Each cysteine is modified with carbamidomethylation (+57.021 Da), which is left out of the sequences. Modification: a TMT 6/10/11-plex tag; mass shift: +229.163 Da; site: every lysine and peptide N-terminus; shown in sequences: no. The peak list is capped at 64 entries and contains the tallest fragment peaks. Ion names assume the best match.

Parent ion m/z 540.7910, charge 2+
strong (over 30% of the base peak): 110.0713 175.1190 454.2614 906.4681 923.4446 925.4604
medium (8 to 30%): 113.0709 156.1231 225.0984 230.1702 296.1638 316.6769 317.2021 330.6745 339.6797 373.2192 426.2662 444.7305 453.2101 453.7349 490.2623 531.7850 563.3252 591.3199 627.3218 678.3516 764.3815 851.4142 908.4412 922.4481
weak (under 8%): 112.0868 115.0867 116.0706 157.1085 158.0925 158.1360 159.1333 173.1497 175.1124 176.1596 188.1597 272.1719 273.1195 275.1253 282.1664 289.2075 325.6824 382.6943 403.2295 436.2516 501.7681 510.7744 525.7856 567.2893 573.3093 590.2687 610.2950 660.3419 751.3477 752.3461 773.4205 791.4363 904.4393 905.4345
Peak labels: 175.1190: y(1) +R; 403.2295: y(3) +LD; 490.2623: y(4) +S; 627.3218: y(5) +H; 764.3815: y(6) +H; 382.6943: y(6)^2; 317.2021: b(1) +S; 454.2614: b(2) +H; 591.3199: b(3) +H; 678.3516: b(4) +S; 339.6797: b(4)^2; 791.4363: b(5) +L; 906.4681: b(6) +D; 453.7349: b(6)^2; 157.1085: y(1)-H2O; 158.0925: y(1)-NH3; 273.1195: y(2)-NH3; 610.2950: y(5)-NH3; 436.2516: b(2)-H2O; 573.3093: b(3)-H2O; 660.3419: b(4)-H2O; 330.6745: b(4)-H2O^2; 773.4205: b(5)-H2O; 444.7305: b(6)-H2O^2; 289.2075: a(1); 426.2662: a(2); 563.3252: a(3); 531.7850: parent-H2O^2; 225.0984: int HS; 275.1253: int HH; 453.2101: int HSLD; 110.0713: H immonium; 112.0868: R-NH3 immonium; 230.1702: whole tag
Shortlist: {"SHHSLDR": "99%"}
Modifications: only the fixed ones | Elemental formula: C42[13C]4H74N15[15N]O14 | Error: -0.0 ppm | Cleavages seen: 6 of 6 | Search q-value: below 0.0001 | Protein: Fatty acid synthase (Fasn, P19096) | Taxon: Mus musculus | Precursor neutral mass: 1079.567 Da

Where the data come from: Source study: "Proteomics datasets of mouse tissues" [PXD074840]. organism=Mus musculus. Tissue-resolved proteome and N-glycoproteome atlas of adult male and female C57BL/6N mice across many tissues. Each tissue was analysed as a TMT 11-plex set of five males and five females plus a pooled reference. Sample conditions: strain: C57BL/6N; sex: male and female mixed in TMT set. Digestion was done with trypsin. Recorded with HCD fragmentation (instrument: Orbitrap Exploris 240).